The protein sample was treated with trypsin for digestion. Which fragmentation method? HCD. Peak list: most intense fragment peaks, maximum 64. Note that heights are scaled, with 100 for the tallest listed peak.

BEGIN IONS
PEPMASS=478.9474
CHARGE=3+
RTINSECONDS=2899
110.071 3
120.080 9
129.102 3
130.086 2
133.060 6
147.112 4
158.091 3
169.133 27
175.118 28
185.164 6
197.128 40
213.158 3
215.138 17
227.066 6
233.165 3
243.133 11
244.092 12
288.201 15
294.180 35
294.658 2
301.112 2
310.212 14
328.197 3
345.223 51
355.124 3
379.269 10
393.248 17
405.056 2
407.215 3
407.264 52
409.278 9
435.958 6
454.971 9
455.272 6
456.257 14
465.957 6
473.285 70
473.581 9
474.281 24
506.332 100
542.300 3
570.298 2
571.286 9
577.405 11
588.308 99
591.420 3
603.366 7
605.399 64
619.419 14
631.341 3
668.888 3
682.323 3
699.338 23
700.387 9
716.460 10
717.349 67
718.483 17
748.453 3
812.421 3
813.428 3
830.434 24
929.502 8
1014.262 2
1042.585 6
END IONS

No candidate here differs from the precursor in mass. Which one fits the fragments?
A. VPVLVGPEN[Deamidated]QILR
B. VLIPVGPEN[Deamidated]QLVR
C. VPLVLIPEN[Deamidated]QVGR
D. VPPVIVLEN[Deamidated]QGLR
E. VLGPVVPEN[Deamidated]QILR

Final answer: D, VPPVIVLEN[Deamidated]QGLR.

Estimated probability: 98%
Annotation:
y1	175.118
y2	288.201
y3	345.223
y4	473.285
y5	588.308
y5 2+	294.658
y6	717.349
y7	830.434
y8	929.502
y9	1042.585
b2	197.128
b3	294.180
b4	393.248
b5	506.332
b6	605.399
b7	718.483
y1-NH3	158.091
y3-NH3	328.197
y4-H2O	455.272
y4-NH3	456.257
y5-NH3	571.286
y6-H2O	699.338
y7-H2O	812.421
a2	169.133
a6	577.405
VI-CO internal	185.164
VI internal	213.158
LE-CO internal	215.138
LE internal	243.133
N[Deamidated]Q internal	244.092
N[Deamidated]QG internal	301.112
PVI internal	310.212
PPVI internal	407.264
PVIV internal	409.278
PPVIVL internal	619.419